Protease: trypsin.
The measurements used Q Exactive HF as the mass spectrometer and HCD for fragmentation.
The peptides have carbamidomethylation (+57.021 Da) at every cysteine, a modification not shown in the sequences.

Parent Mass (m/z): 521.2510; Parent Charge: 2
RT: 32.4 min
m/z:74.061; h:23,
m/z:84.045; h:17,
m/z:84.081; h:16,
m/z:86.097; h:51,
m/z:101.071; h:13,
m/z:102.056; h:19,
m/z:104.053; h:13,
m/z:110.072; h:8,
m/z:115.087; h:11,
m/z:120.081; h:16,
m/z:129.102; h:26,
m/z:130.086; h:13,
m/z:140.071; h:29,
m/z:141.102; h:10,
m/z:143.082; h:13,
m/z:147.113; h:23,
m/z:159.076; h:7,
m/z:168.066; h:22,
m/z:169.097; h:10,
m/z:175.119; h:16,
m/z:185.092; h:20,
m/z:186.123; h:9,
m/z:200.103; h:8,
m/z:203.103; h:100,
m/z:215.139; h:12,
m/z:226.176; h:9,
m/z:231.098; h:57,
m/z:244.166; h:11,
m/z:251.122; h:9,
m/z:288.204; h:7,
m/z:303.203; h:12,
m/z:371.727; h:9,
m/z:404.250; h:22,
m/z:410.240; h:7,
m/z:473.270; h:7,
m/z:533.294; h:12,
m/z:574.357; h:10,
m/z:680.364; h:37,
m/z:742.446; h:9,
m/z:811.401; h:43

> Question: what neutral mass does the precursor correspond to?
First m/z − 1.00728, then × 2: 1040.487 Da.

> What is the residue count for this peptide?
It has 9 residues.

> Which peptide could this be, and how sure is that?
TEMFETGVK
Posterior probability: 99%
Lower-ranked matches: n/a

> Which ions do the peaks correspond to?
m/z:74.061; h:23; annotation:a_1,
m/z:84.045; h:17; annotation:E-H2O immonium,
m/z:84.081; h:16; annotation:K-NH3 immonium,
m/z:86.097; h:51; annotation:n/a,
m/z:101.071; h:13; annotation:n/a,
m/z:102.056; h:19; annotation:E immonium,
m/z:104.053; h:13; annotation:M immonium,
m/z:110.072; h:8; annotation:n/a,
m/z:115.087; h:11; annotation:n/a,
m/z:120.081; h:16; annotation:F immonium,
m/z:129.102; h:26; annotation:y_1-H2O,
m/z:130.086; h:13; annotation:y_1-NH3,
m/z:140.071; h:29; annotation:n/a,
m/z:141.102; h:10; annotation:n/a,
m/z:143.082; h:13; annotation:n/a,
m/z:147.113; h:23; annotation:y_1,
m/z:159.076; h:7; annotation:internal TG,
m/z:168.066; h:22; annotation:n/a,
m/z:169.097; h:10; annotation:n/a,
m/z:175.119; h:16; annotation:n/a,
m/z:185.092; h:20; annotation:n/a,
m/z:186.123; h:9; annotation:n/a,
m/z:200.103; h:8; annotation:n/a,
m/z:203.103; h:100; annotation:a_2,
m/z:215.139; h:12; annotation:n/a,
m/z:226.176; h:9; annotation:n/a,
m/z:231.098; h:57; annotation:b_2,
m/z:244.166; h:11; annotation:n/a,
m/z:251.122; h:9; annotation:n/a,
m/z:288.204; h:7; annotation:n/a,
m/z:303.203; h:12; annotation:y_3,
m/z:371.727; h:9; annotation:n/a,
m/z:404.250; h:22; annotation:y_4,
m/z:410.240; h:7; annotation:n/a,
m/z:473.270; h:7; annotation:n/a,
m/z:533.294; h:12; annotation:y_5,
m/z:574.357; h:10; annotation:n/a,
m/z:680.364; h:37; annotation:y_6,
m/z:742.446; h:9; annotation:n/a,
m/z:811.401; h:43; annotation:y_7

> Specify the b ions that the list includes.
b2.